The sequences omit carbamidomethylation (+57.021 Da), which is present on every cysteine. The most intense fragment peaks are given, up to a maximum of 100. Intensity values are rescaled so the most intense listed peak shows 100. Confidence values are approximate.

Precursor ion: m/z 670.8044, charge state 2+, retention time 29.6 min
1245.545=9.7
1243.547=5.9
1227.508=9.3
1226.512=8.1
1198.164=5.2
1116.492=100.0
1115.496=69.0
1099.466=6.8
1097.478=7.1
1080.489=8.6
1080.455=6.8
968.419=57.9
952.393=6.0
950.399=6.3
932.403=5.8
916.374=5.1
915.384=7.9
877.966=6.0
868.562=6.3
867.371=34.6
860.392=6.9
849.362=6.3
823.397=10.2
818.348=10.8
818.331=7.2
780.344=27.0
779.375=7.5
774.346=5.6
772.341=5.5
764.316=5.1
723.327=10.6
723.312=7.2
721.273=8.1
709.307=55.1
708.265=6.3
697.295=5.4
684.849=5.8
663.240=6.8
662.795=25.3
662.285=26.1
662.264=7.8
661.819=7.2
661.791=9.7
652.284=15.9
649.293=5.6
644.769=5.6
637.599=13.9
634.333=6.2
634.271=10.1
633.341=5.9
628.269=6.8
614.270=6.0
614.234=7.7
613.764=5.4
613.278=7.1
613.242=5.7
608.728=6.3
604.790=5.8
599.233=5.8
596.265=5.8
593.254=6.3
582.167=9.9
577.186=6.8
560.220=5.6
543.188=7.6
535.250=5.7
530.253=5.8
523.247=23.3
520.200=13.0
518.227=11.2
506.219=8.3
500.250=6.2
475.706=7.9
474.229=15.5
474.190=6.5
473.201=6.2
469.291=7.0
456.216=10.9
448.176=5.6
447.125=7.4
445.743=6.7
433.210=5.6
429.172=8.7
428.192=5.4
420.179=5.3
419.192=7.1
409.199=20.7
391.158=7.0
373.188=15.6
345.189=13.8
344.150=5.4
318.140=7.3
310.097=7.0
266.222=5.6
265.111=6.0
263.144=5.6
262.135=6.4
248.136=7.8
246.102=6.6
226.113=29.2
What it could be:
1. PQFTSAGENFDK (secure, 99%)
PTMs: none | Backbone bonds with an ion: 10 of 11 | Observed mass: 1339.594 Da | Cleavage: one end was not made by the enzyme | Stretches of unproven order: D11-K12
Explained peaks: 262.135 -> y2, 409.199 -> y3, 523.247 -> y4, 652.284 -> y5, 709.307 -> y6, 780.344 -> y7, 867.371 -> y8, 968.419 -> y9, 1115.496 -> y10, 1243.547 -> y11, 226.113 -> b2, 373.188 -> b3, 474.229 -> b4, 818.348 -> b8, 932.403 -> b9, 506.219 -> y4-17, 634.271 -> y5-18, 849.362 -> y8-18, 950.399 -> y9-18, 475.706 -> y9-18^2, 1097.478 -> y10-18, 1226.512 -> y11-17, 613.278 -> y11-18^2, 613.764 -> y11-17^2, 456.216 -> b4-18, 915.384 -> b9-17, 345.189 -> a3, 661.791 -> precursor-18^2, 662.285 -> precursor-17^2, 391.158 -> int. ENF, 448.176 -> int. GENF, 614.270 -> y11-17^2+i, 1227.508 -> y11-17+i

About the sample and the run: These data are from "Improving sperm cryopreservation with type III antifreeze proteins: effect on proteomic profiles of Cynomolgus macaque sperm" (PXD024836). The study asks how antifreeze protein III (AFP III) protects cynomolgus macaque sperm during cryopreservation. Sperm proteomes of three groups were compared: fresh sperm, sperm frozen-thawed without AFP III, and sperm frozen-thawed with 0.1 µg/ml AFP III. Conditions of this sample: organism: Macaca fascicularis; material: sperm. Digest: trypsin. Spectrometer: timsTOF Pro.